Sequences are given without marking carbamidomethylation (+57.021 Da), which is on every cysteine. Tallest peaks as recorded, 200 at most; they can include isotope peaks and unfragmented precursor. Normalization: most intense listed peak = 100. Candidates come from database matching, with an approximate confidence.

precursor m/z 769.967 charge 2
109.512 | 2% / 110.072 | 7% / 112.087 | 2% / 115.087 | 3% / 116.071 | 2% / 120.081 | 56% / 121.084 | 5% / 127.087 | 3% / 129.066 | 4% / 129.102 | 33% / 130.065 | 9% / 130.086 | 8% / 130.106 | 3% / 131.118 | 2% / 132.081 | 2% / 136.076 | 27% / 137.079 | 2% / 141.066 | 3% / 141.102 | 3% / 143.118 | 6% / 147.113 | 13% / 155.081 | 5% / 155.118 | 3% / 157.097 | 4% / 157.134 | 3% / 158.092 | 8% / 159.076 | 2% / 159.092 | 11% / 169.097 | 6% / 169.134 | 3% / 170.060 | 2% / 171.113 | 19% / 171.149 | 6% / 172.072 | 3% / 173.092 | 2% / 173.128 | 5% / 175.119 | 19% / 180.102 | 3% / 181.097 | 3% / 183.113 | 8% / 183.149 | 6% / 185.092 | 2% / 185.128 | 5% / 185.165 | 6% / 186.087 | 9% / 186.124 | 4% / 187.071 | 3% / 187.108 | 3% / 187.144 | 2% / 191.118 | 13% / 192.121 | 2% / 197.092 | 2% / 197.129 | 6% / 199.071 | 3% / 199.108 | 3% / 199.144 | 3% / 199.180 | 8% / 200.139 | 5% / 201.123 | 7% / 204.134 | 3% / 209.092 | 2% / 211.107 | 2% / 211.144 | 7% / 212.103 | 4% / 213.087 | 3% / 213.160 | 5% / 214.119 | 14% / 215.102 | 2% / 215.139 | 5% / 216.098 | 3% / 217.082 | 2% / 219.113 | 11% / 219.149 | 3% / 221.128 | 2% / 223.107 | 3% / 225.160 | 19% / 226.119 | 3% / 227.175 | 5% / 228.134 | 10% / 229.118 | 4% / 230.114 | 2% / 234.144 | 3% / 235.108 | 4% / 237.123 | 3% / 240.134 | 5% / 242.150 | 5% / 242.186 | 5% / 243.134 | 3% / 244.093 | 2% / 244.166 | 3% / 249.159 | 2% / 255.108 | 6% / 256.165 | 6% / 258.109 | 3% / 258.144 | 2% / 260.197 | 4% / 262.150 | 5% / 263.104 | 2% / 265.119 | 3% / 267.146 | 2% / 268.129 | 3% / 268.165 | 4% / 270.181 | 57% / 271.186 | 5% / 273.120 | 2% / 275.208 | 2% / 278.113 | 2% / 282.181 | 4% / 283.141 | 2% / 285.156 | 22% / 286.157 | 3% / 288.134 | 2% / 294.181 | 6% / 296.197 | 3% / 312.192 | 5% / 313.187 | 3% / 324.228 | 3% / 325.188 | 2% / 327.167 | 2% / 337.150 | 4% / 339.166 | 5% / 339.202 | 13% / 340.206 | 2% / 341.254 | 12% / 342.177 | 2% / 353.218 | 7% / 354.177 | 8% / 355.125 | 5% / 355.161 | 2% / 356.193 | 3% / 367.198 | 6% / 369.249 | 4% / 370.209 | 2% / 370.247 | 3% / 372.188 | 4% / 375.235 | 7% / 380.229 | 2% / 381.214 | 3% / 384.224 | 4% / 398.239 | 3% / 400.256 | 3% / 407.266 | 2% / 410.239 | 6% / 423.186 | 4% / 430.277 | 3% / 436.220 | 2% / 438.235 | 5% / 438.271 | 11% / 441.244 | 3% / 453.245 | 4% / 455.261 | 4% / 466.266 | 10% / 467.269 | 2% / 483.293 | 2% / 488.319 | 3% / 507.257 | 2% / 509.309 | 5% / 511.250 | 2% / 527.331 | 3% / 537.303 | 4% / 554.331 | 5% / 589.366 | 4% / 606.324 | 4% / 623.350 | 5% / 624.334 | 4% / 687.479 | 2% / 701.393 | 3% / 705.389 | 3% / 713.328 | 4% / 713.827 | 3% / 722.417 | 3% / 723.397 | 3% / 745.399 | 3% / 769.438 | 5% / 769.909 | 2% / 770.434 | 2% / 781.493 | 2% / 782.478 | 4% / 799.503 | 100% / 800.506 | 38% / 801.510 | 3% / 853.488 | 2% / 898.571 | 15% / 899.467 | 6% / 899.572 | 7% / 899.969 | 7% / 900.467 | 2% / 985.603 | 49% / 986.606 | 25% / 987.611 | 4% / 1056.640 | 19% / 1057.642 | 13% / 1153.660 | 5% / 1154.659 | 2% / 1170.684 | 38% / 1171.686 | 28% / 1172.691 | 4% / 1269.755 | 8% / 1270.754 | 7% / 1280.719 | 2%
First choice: LGVVNASVPLTILSR (secure, 99%)
Formula: C69H123N19O20
Monoisotopic mass: 1537.9192 Da
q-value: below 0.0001
Species: Aliivibrio salmonicida
Observed mass: 1537.919 Da
Fragment assignments: 112.087 is R-NH3 immonium | 129.102 is internal-GV-CO | 130.106 is internal-GV-CO M+1 | 141.066 is internal-AS-H2O | 143.118 is a2 | 157.097 is internal-GV | 158.092 is y1-NH3 | 159.076 is internal-AS | 169.097 is internal-SV-H2O | 169.134 is internal-VP-CO | 171.113 is b2 | 171.149 is internal-VV-CO | 173.128 is internal-LS-CO | 175.119 is y1 | 183.113 is internal-LS-H2O | 183.149 is internal-PL-CO | 186.087 is internal-NA | 186.124 is internal-VN-CO | 187.108 is internal-SV | 187.144 is internal-LT-CO | 197.129 is internal-VP | 199.144 is internal-VV | 199.180 is internal-IL-CO | 201.123 is internal-LS | 211.144 is internal-PL | 214.119 is internal-VN | 215.139 is internal-LT | 227.175 is internal-IL | 240.134 is internal-ASV-H2O | 242.186 is a3 | 255.108 is internal-NAS-H2O | 256.165 is internal-GVV | 258.144 is internal-ASV | 262.150 is y2 | 270.181 is b3 | 271.186 is b3 M+1 | 273.120 is internal-NAS | 285.156 is internal-VNA | 286.157 is internal-VNA M+1 | 294.181 is internal-PLT-H2O | 312.192 is internal-PLT | 313.187 is internal-VVN | 341.254 is a4 | 369.249 is b4 | 370.209 is internal-GVVN | 372.188 is internal-VNAS | 375.235 is y3 | 384.224 is internal-VVNA | 400.256 is y7(2+) | 466.266 is b5-NH3 | 467.269 is b5-NH3 M+1 | 483.293 is b5 | 488.319 is y4 | 537.303 is b6-NH3 | 554.331 is b6 | 589.366 is y5 | 623.350 is b7-H2O | 624.334 is b7-NH3 | 722.417 is b8-H2O | 723.397 is b8-NH3 | 781.493 is y7-H2O | 782.478 is y7-NH3 | 799.503 is y7 | 800.506 is y7 M+1 | 801.510 is y7 M+2 | 898.571 is y8 | 899.572 is y8 M+1 | 985.603 is y9 | 986.606 is y9 M+1 | 987.611 is y9 M+2 | 1056.640 is y10 | 1057.642 is y10 M+1 | 1153.660 is y11-NH3 | 1154.659 is y11-NH3 M+1 | 1170.684 is y11 | 1171.686 is y11 M+1 | 1172.691 is y11 M+2 | 1269.755 is y12 | 1270.754 is y12 M+1

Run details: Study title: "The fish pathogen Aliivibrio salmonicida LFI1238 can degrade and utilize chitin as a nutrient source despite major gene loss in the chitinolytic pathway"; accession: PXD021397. Organism of origin: Aliivibrio salmonicida LFI1238. Sample conditions: strain: LFI1238; medium: minimal medium with 1% beta-chitin as sole carbon source; time: mid-exponential phase. Protease: trypsin. Data were collected with HCD fragmentation on Q Exactive.